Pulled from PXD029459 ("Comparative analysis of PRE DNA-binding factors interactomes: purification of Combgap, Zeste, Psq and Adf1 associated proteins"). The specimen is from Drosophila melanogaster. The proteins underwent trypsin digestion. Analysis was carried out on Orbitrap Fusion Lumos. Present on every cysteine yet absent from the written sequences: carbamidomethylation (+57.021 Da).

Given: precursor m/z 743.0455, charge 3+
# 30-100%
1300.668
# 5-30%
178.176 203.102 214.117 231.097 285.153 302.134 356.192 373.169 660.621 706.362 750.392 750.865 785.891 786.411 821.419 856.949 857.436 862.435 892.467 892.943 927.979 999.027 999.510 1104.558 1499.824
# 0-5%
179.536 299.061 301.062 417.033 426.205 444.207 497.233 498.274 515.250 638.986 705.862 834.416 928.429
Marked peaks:
y7: 862.435
y9 +EI: 1104.558
y11 +PV: 1300.668
y13^2+ +AQ: 750.392
y15^2+ +AA: 821.419
y16^2+ +A: 856.949
y17^2+ +A: 892.467
y18^2+ +A: 927.979
y20^2+ +AA: 999.027
b2 +TE: 231.097
b3 +A: 302.134
b4 +A: 373.169
b5 +A: 444.207
b6 +A: 515.250
y12-18^2+: 705.862
y12-17^2+: 706.362
b5-18: 426.205
b6-18: 497.233
a2: 203.102
internal-AAA: 214.117
Top hit: TEAAAAAAAAQPVEIDESKIDR (prob. 90%)
PTMs: none
Molecular formula: C93H155N27O36
Precursor error: +0.8 ppm
Intensity explained: 70%
Cleavages seen: 10 of 21
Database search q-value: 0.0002
Observed mass: 2226.115 Da
Stretches of unproven order: T1-E2, A10-Q11, P12-V13, E14-I15, D16-R22